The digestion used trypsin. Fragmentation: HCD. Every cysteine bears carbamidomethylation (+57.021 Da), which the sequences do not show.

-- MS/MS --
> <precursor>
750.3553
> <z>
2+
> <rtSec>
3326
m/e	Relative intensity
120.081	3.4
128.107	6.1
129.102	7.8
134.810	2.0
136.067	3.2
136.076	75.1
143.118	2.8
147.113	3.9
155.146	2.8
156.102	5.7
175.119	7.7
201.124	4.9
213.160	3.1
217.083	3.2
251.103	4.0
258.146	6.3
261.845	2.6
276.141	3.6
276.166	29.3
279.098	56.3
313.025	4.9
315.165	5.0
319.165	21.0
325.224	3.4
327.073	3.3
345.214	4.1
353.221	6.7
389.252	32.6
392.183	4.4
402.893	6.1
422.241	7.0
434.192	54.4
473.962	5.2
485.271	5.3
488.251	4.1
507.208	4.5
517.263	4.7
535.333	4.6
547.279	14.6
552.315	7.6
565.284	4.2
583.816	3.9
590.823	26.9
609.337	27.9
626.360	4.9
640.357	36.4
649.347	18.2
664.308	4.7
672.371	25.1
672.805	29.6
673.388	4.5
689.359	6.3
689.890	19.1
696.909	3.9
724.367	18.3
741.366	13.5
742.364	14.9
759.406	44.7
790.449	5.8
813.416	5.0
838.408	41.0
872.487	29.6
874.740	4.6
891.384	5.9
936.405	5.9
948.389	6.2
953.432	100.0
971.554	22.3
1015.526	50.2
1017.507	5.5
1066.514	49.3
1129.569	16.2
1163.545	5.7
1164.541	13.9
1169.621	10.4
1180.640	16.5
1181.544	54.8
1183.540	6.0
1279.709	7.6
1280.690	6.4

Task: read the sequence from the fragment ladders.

The neutral mass of the precursor (m/z 750.3553, 2+) is 1498.696 Da.

The y-ion series, read from the C-terminus, with a start of 19.018 (water plus a proton):
y1 175.119: +156.101 = R
y2 276.166: +101.047 = T
y3 389.252: +113.086 = L/I
y4 552.315: +163.063 = Y
y5 609.337: +57.022 = G
y6 724.367: +115.030 = D
y7 838.408: +114.041 = N
y8 953.432: +115.024 = D
y9 1066.514: +113.082 = L/I
y10 1181.544: +115.030 = D
Last y -> MH+ (whole peptide): 318.16 = an open gap

Series: b; read from: N-terminus; start: a proton (1.007):
b1 156.102: +155.095 = L/I with the terminal +42.01
b2 319.165: +163.063 = Y
b3 434.192: +115.027 = D
b4 547.279: +113.087 = L/I
b(n) 891.384: +344.105 = an open gap
b(n) 948.389: +57.005 = G

The spectrum is assigned to [+42.0106]-LYDLDNDGYITR, calculated mass 1498.694 Da. The masses do not tell L from I, so that choice is not read from the ladders.

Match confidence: firm
Ions assigned:
| m/z | ion |
|---|---|
| 128.107 | a1 |
| 136.076 | Y immonium |
| 156.102 | b1 |
| 175.119 | y1 |
| 251.103 | int. YD-CO |
| 276.166 | y2 |
| 279.098 | int. YD |
| 319.165 | b2 |
| 389.252 | y3 |
| 392.183 | int. YDL |
| 434.192 | b3 |
| 507.208 | int. YDLD |
| 547.279 | b4 |
| 552.315 | y4 |
| 609.337 | y5 |
| 672.805 | y11 2+ |
| 724.367 | y6 |
| 838.408 | y7 |
| 891.384 | b7 |
| 936.405 | y8-NH3 |
| 948.389 | b8 |
| 953.432 | y8 |
| 1066.514 | y9 |
| 1163.545 | y10-H2O |
| 1181.544 | y10 |